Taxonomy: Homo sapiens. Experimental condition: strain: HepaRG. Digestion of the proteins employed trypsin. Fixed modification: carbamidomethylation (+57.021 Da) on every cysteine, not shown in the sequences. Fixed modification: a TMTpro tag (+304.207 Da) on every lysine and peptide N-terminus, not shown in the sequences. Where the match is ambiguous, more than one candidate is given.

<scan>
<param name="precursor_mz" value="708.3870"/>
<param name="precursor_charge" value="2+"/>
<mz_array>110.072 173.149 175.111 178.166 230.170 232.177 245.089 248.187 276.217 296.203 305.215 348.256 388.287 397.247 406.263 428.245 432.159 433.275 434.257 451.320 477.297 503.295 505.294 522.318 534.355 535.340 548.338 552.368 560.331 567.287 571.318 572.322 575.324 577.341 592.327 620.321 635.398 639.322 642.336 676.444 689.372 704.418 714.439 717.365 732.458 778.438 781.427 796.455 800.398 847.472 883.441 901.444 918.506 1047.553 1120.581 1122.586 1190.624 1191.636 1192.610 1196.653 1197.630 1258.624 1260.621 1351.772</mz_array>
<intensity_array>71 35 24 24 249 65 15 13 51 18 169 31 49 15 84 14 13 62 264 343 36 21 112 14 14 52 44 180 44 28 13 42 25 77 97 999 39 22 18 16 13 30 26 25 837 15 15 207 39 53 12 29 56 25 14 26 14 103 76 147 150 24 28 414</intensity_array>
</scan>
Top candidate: EADPM[Oxidation]TK (confident)
Modified residues: oxidation on M5
Elemental formula: C48[13C]14H104N10[15N]4O20S
Calculated mass: 1414.7623 Da
Explained intensity: 58%
Protein match: Synaptobrevin homolog YKT6 (YKT6, O15498)
Position in protein: 135-141
Observed mass: 1414.759 Da
Stretches of unproven order: P4-M5
Annotation: b3 620.321; y4-CH4SO 732.458; y1 451.320; b1 434.257; y4 796.455; y2 552.368; intact tag 305.215; b2 505.294; a3 592.327; a1 406.263; y2-NH3 535.340; a2 477.297; y4-H2O 778.438; y2-H2O 534.355